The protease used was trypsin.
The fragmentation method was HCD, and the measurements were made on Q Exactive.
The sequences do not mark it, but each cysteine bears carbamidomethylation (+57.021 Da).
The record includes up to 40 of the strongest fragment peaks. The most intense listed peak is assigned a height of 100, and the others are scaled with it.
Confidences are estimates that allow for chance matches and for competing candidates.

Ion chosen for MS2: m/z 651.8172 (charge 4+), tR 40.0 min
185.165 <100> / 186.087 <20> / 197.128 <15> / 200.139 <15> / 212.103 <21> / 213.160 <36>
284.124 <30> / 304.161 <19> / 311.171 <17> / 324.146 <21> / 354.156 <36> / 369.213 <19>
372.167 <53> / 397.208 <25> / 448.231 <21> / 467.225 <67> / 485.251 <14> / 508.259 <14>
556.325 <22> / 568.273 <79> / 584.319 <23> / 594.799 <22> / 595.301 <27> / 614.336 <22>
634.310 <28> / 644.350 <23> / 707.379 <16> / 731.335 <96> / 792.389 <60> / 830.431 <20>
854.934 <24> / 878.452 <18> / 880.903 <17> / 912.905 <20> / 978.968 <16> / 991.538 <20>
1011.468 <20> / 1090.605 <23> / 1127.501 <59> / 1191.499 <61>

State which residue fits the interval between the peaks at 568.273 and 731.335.
The distance between the peaks is 163.062, which fits the residue mass of tyrosine (Y), 163.063.

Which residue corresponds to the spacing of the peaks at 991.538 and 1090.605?
The residue matching the gap of 99.067 is valine (V), residue mass 99.068.

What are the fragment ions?
185.17 a2; 197.13 internal-PV; 212.10 internal-PN; 213.16 b2; 304.16 y2; 311.17 internal-VPN; 324.15 internal-HW; 354.16 internal-SFH-18; 372.17 internal-SFH; 448.23 internal-PNVH; 467.23 y3; 485.25 internal-LSFH; 556.33 a5; 568.27 y4; 584.32 b5; 614.34 b11^2+; 634.31 internal-PNVHW; 644.35 internal-PVPNVH; 707.38 b12^2+; 731.34 y5; 854.93 b15-18^2+; 880.90 y14-64^2+; 912.91 y14^2+; 991.54 b9; 1090.61 b10; 1127.50 y9-64; 1191.50 y9

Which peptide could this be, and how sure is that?
VLSFHPVPNVHWPDTM[Oxidation]YTYER, near certain, 99%

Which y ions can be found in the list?
y2, y3, y4, y5, y9 and y14.

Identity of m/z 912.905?
The identity of the m/z 912.905 peak is y14^2+: the last 14 residues (PNVHWPDTMYTYER), charge 2+.

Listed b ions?
b2, b5, b9, b10, b11 and b12.

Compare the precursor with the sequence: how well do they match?
We calculate m/z 651.8140, so the error is +5.0 ppm.